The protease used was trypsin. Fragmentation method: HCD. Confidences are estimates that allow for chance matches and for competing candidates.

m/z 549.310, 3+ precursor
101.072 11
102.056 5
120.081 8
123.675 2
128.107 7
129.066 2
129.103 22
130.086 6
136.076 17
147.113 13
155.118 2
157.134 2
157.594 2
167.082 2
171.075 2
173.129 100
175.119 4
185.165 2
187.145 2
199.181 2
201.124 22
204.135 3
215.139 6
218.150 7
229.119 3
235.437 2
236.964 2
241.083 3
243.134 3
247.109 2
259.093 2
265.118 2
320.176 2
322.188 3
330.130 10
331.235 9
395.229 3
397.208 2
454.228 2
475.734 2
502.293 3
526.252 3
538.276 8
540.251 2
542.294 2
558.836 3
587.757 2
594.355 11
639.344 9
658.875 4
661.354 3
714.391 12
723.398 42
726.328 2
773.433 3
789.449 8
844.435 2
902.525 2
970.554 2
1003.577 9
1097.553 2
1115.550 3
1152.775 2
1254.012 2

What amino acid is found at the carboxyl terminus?
K, lysine.

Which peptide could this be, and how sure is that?
1. TVEEALTIKNTDIAK (prob. 0.90)

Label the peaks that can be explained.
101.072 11 n/a
102.056 5 imm E
120.081 8 n/a
123.675 2 n/a
128.107 7 n/a
129.066 2 n/a
129.103 22 y1-H2O
130.086 6 y1-NH3
136.076 17 n/a
147.113 13 y1
155.118 2 n/a
157.134 2 n/a
157.594 2 n/a
167.082 2 n/a
171.075 2 n/a
173.129 100 a2
175.119 4 n/a
185.165 2 n/a
187.145 2 LT-CO internal
199.181 2 n/a
201.124 22 b2
204.135 3 n/a
215.139 6 LT internal
218.150 7 y2
229.119 3 VE internal
235.437 2 n/a
236.964 2 n/a
241.083 3 EE-H2O internal
243.134 3 n/a
247.109 2 n/a
259.093 2 EE internal
265.118 2 n/a
320.176 2 n/a
322.188 3 n/a
330.130 10 EEA internal
331.235 9 y3
395.229 3 y7++
397.208 2 n/a
454.228 2 n/a
475.734 2 n/a
502.293 3 y9++
526.252 3 n/a
538.276 8 n/a
540.251 2 n/a
542.294 2 n/a
558.836 3 y10++
587.757 2 n/a
594.355 11 y11++
639.344 9 n/a
658.875 4 y12++
661.354 3 y6
714.391 12 y13-H2O++
723.398 42 y13++
726.328 2 n/a
773.433 3 n/a
789.449 8 y7
844.435 2 n/a
902.525 2 y8
970.554 2 n/a
1003.577 9 y9
1097.553 2 n/a
1115.550 3 n/a
1152.775 2 n/a
1254.012 2 n/a